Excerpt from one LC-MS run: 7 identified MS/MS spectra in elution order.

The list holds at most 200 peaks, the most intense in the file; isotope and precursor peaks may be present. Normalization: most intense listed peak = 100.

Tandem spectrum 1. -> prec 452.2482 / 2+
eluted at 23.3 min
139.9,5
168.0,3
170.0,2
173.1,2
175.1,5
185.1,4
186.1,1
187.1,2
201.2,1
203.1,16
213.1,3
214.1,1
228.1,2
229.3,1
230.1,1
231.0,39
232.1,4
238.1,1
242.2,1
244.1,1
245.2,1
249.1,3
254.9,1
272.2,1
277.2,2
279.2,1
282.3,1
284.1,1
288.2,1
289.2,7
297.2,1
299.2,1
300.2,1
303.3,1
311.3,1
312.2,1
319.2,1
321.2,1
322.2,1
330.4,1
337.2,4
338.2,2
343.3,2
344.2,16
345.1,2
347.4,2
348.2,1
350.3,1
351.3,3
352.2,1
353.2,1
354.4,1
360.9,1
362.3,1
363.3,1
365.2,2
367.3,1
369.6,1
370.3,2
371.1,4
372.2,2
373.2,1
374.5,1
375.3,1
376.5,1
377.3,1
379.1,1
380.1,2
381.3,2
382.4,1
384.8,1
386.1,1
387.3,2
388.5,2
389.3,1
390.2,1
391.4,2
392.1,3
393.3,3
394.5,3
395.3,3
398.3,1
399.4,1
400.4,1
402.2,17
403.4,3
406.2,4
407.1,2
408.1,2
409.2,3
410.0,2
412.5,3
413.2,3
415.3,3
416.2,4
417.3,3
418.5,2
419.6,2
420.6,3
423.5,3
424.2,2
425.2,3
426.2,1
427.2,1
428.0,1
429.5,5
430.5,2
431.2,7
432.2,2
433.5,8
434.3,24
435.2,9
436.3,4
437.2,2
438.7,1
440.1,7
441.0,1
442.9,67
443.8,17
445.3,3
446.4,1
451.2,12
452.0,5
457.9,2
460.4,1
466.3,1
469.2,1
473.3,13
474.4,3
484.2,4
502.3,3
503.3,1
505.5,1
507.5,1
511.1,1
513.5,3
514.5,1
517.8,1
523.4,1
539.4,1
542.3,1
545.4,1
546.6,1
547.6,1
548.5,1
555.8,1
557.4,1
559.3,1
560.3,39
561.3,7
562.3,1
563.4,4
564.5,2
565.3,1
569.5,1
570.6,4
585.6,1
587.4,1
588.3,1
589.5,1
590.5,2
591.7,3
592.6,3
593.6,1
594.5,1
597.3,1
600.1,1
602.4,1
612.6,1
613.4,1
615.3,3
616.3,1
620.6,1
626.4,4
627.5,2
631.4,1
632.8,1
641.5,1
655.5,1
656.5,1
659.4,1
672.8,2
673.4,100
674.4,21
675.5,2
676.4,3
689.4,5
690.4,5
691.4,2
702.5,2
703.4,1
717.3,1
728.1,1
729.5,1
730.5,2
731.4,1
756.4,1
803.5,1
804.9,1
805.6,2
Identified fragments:
175.1: y1
203.1: a2
213.1: b2-18
231.0: b2
289.2: y2
344.2: b3
402.2: y3
403.4: y3 13C
431.2: b4
432.2: b4 13C
442.9: precursor-18^2+
473.3: y4
474.4: y4 13C
484.2: b5-18
502.3: b5
503.3: b5 13C
560.3: y5
561.3: y5 13C
615.3: b6
616.3: b6 13C
673.4: y6
674.4: y6 13C
Sequence: TELSAINR
Est. probability: 0.99

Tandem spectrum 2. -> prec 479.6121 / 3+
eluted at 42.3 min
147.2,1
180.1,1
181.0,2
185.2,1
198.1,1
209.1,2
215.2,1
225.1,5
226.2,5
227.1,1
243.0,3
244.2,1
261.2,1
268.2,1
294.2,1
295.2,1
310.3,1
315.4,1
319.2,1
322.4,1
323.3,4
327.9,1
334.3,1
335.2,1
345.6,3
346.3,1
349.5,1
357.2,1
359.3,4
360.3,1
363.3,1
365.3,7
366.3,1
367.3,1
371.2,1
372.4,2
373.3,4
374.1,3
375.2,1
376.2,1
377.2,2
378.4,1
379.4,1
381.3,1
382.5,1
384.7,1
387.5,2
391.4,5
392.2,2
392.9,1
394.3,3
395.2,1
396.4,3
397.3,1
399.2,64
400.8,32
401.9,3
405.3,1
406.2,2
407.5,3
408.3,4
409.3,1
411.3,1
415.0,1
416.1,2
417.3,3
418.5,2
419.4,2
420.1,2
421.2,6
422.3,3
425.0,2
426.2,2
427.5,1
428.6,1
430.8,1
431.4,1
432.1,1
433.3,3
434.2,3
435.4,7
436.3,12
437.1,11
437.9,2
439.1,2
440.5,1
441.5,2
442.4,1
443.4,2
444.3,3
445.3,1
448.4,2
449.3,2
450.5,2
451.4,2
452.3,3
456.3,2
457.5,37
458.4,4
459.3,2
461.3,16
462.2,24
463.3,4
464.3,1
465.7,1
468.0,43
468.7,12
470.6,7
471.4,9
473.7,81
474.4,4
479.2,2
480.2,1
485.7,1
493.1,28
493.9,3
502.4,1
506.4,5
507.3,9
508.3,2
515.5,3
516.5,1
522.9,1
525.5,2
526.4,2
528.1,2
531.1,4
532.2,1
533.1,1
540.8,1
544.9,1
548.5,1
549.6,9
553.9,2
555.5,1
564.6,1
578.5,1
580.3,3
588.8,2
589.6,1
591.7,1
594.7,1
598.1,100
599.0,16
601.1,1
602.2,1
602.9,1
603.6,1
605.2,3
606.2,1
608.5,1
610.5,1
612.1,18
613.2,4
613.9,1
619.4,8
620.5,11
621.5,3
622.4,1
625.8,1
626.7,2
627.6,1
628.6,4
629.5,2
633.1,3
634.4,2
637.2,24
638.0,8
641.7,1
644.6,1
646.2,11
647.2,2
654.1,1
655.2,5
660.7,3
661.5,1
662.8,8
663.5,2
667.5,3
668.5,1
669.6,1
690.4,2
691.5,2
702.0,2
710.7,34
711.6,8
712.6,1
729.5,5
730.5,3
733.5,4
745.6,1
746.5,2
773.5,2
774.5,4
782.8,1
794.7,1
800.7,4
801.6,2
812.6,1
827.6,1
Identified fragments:
243.0: b2
359.3: y3
360.3: y3 13C
399.2: y11^3+
400.8: y7^2+
436.3: b4-17
457.5: y8^2+
462.2: b9^2+
473.7: precursor-18^3+
493.1: y9^2+
507.3: b5-17
508.3: b5-17 13C
549.6: y10^2+
598.1: y11^2+
619.4: b6-18
637.2: b6 or b12-18^2+
646.2: b12^2+ or y12-18^2+
729.5: y6
730.5: y6 13C
Sequence: QNPLAIATLRPDK
Est. probability: 0.99

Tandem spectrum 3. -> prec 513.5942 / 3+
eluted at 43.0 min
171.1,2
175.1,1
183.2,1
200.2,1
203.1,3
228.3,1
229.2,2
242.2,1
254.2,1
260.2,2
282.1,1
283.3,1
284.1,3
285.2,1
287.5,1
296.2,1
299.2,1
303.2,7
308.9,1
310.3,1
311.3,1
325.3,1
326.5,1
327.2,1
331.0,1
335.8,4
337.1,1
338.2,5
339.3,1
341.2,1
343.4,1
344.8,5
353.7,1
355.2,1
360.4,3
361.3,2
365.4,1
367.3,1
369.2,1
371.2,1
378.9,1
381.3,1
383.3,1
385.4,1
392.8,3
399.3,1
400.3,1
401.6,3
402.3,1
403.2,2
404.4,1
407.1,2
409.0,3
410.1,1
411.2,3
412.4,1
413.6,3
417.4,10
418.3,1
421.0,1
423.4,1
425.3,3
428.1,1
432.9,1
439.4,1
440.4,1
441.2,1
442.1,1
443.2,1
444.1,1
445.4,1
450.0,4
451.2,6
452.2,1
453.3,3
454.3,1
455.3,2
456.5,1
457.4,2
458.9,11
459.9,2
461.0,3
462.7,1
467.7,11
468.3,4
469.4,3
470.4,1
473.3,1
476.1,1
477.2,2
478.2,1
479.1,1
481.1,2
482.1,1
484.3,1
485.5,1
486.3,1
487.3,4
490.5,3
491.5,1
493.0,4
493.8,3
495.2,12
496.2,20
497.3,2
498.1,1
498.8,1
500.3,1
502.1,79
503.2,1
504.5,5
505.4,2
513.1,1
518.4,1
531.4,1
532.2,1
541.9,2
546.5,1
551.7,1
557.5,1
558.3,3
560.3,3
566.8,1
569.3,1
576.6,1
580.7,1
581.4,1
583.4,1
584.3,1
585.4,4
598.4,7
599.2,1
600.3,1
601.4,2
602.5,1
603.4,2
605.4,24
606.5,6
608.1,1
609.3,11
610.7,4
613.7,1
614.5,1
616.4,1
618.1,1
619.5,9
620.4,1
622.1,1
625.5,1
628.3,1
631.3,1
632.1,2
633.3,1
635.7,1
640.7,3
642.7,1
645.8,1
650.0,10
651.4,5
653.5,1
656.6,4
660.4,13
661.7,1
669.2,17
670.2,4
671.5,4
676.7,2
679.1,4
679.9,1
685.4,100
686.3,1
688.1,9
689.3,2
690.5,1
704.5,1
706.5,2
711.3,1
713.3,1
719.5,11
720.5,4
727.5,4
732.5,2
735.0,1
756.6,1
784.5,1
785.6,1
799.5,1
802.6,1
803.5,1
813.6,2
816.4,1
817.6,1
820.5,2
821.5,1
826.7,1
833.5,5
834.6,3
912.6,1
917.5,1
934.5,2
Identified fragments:
203.1: b2
417.4: y7^2+
458.9: b9-18^2+
461.0: y8^2+
467.7: b9^2+
601.4: b6-18
602.5: b6-18 13C
605.4: y5
606.5: y5 13C
619.5: y11^2+ or b6
669.2: y12^2+
688.1: b13-18^2+
719.5: y6
720.5: y6 13C
820.5: b8
821.5: b8 13C
833.5: y7
834.6: y7 13C
934.5: b9
Sequence: TTVTDTSNNPFTIK
Est. probability: 0.99

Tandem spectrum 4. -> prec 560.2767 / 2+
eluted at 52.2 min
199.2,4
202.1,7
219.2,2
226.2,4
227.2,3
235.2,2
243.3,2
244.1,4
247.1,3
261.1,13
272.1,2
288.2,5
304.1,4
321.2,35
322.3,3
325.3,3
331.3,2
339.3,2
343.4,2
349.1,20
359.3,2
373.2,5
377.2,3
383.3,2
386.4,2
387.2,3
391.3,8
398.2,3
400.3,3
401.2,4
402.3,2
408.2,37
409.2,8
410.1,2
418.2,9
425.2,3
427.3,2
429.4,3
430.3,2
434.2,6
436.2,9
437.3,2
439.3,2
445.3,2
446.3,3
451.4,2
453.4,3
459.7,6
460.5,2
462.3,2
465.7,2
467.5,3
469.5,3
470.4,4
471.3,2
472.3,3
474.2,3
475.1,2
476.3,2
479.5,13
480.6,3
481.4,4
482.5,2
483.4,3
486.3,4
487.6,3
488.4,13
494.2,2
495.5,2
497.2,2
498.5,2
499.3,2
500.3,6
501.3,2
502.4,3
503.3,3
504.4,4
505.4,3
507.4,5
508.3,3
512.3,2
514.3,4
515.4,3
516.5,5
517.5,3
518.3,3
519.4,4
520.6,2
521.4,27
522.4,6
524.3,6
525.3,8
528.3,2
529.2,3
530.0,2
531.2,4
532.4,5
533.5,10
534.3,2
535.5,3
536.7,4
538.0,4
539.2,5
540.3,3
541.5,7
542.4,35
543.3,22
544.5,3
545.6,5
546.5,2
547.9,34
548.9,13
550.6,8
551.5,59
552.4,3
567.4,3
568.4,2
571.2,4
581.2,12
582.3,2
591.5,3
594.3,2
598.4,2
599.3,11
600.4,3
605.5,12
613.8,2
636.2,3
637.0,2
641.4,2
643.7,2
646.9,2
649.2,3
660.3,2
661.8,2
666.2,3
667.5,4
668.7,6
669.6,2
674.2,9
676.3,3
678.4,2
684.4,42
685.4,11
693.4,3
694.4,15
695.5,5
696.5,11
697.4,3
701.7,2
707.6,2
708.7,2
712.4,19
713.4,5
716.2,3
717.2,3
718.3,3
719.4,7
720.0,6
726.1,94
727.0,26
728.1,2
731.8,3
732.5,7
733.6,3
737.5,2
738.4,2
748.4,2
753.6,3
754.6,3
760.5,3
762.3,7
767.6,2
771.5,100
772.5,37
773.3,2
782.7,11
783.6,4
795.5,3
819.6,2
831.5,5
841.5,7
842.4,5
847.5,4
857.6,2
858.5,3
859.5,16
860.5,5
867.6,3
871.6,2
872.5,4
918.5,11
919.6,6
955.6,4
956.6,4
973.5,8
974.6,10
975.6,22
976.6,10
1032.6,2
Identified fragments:
202.1: b3
261.1: y2
321.2: a4
349.1: b4
408.2: y3
409.2: y3 13C
418.2: b5-18
436.2: b5
437.3: b5 13C
488.4: y8^2+
521.4: y4
522.4: y4 13C
551.5: precursor-18^2+
581.2: b6-18
582.3: b6-18 13C
599.3: b6
600.4: b6 13C
684.4: y5
685.4: y5 13C
694.4: b7-18
695.5: b7-18 13C
712.4: b7
713.4: b7 13C
771.5: y6
772.5: y6 13C
859.5: b8
860.5: b8 13C
918.5: y7
919.6: y7 13C
973.5: b9
975.6: y8
976.6: y8 13C
Sequence: SGGFSYLFNK
Est. probability: 0.99

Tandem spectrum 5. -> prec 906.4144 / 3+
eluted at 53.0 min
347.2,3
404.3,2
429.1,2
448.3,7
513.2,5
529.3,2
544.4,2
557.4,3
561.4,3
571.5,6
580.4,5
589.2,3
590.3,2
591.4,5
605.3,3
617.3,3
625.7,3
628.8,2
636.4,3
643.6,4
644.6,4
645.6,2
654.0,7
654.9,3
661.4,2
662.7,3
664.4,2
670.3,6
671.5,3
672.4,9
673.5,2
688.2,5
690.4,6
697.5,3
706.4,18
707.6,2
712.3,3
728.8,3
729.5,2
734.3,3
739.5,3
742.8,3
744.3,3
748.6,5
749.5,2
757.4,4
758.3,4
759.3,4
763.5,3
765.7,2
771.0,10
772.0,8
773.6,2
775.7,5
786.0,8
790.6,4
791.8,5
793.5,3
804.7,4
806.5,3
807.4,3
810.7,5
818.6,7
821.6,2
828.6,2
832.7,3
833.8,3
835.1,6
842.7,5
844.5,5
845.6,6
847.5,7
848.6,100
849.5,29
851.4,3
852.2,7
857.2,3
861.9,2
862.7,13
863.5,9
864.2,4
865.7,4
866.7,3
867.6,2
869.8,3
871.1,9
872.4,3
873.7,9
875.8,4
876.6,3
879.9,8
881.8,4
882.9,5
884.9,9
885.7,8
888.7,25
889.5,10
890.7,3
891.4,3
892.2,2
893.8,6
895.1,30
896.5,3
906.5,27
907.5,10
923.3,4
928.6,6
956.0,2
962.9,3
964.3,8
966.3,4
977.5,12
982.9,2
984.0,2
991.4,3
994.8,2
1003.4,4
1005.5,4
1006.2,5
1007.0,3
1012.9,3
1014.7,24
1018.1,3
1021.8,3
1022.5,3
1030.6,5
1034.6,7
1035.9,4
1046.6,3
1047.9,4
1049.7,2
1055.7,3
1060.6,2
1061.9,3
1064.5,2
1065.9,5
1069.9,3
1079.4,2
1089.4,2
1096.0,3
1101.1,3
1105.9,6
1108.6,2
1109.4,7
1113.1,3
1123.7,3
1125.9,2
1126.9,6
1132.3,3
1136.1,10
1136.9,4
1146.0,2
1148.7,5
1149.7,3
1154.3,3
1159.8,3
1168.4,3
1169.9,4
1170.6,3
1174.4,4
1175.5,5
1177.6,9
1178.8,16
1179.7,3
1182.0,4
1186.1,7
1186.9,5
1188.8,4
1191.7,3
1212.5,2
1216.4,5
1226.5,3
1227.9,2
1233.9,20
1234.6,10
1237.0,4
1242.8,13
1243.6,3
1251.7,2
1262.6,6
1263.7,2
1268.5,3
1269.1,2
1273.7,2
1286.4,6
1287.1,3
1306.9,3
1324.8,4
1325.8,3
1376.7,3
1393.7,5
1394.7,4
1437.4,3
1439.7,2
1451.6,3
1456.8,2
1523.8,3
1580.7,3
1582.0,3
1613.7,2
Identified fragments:
347.2: y3
448.3: y4
561.4: y5
591.4: b5
672.4: b6-18
673.5: b6-18 13C
690.4: b6
771.0: y13^2+
862.7: b8 or y15-17^2+
871.1: y15^2+
977.5: b9
1014.7: y18^2+
1034.6: y9
1177.6: b11
1178.8: y21^2+
1242.8: b22^2+
1262.6: y11
1263.7: y11 13C
1393.7: y12
1394.7: y12 13C
Sequence: M[Oxidation]TIQTVTADSIM[Oxidation]MNNEDNDITLSK
Est. probability: 0.90
Other candidates: M[Oxidation]TIQTVTADSIMM[Oxidation]NNEDNDITLSK (0.05)
Localization is not certain.

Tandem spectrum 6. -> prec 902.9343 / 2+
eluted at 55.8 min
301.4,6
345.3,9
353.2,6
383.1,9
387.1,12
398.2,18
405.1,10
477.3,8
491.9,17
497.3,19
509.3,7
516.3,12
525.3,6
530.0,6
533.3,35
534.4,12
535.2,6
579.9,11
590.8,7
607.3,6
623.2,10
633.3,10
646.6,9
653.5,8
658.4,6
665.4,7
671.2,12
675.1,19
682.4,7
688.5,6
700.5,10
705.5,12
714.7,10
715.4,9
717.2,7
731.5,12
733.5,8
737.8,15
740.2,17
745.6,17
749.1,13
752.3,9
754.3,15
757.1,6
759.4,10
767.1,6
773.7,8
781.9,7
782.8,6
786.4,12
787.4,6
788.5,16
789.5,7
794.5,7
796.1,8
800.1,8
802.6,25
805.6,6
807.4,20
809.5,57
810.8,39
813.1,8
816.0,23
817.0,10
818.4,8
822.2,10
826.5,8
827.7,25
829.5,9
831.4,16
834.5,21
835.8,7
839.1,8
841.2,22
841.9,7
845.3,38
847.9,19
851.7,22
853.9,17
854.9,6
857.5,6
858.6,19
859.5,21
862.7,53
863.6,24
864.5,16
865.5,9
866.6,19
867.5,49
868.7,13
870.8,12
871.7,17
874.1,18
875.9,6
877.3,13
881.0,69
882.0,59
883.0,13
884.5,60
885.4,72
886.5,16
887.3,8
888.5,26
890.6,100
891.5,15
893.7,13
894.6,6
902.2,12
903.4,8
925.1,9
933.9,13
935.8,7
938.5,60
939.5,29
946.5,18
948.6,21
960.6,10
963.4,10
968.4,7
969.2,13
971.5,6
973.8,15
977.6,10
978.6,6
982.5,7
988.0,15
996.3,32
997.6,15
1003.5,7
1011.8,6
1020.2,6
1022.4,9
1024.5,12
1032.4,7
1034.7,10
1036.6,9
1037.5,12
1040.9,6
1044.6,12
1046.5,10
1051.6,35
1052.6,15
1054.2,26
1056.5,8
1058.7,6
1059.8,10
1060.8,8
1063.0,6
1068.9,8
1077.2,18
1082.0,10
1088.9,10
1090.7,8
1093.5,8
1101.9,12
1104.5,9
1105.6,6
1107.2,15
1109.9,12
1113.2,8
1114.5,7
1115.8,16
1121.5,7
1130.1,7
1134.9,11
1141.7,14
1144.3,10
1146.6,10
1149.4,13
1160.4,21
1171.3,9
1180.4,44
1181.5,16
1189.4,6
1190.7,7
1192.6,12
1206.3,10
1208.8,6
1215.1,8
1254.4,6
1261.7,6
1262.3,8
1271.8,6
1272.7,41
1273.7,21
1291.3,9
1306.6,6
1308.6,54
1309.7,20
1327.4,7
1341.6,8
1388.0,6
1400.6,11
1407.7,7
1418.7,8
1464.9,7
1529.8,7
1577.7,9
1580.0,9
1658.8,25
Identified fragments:
398.2: b3
497.3: b4
533.3: y4
534.4: y4 13C
590.8: y9^2+
607.3: b5-18
754.3: b6
809.5: y6
867.5: b7
938.5: y7
939.5: y7 13C
1051.6: y8
1052.6: y8 13C
1272.7: b10
1273.7: b10 13C
1308.6: y10
1309.7: y10 13C
1400.6: b11
1407.7: y11
1529.8: b12
1658.8: b13
Sequence: AYYVQEIEYIQEEK
Est. probability: 0.99

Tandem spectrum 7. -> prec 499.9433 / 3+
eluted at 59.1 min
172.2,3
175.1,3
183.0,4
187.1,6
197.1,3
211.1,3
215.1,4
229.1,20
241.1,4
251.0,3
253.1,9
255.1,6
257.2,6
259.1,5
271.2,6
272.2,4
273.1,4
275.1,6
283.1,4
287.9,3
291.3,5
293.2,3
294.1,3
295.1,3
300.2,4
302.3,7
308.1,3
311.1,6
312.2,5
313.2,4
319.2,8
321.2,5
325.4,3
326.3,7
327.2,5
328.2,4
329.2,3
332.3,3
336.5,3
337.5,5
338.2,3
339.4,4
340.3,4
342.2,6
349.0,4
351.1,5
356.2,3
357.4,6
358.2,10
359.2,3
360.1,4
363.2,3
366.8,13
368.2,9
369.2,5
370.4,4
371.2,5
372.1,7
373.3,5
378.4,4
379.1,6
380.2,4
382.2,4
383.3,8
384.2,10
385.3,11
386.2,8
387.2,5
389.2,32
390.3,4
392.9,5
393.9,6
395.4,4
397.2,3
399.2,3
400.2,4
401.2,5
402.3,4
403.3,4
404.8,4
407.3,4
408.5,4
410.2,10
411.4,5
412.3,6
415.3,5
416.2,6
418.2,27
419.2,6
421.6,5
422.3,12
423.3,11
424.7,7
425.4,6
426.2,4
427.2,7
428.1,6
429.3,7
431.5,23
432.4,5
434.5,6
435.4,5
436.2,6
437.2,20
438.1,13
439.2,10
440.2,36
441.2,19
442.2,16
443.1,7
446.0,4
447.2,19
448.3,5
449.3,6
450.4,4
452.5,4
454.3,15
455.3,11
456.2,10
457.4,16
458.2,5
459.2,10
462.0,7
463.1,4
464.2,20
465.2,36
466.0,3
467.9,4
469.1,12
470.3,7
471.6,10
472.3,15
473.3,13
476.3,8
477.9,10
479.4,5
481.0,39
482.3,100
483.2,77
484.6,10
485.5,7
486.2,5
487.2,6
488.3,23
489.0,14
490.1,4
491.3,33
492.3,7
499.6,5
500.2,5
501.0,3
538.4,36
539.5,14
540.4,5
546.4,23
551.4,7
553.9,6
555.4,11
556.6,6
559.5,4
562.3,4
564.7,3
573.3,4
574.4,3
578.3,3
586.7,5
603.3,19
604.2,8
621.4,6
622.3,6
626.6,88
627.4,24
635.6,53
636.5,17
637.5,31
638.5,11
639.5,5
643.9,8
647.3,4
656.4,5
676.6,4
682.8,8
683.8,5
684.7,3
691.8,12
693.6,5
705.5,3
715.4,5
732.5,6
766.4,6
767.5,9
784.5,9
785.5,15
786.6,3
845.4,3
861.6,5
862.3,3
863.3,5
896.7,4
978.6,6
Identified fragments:
229.1: b2
326.3: b3
366.8: y6^2+
384.2: b7^2+
389.2: y3
390.3: y3 13C
431.5: y7^2+
481.0: y8^2+
538.4: b5
539.5: b5 13C
546.4: b10-18^2+
555.4: b10^2+
603.3: y5
604.2: y5 13C
635.6: y11^2+
637.5: b6
638.5: b6 13C
766.4: b7
Sequence: IDPLVVEETLNQK
Est. probability: 0.99

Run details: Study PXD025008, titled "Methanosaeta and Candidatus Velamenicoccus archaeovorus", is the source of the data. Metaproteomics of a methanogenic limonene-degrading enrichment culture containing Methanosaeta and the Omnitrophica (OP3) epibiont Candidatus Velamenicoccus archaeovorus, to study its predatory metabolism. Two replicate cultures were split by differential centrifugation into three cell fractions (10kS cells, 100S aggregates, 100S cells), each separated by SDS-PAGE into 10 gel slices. Proteolysis was carried out with trypsin. Spectra were acquired by CID fragmentation; the instrument was LTQ Orbitrap Velos. The fragment scans are low resolution (about ±0.5 m/z).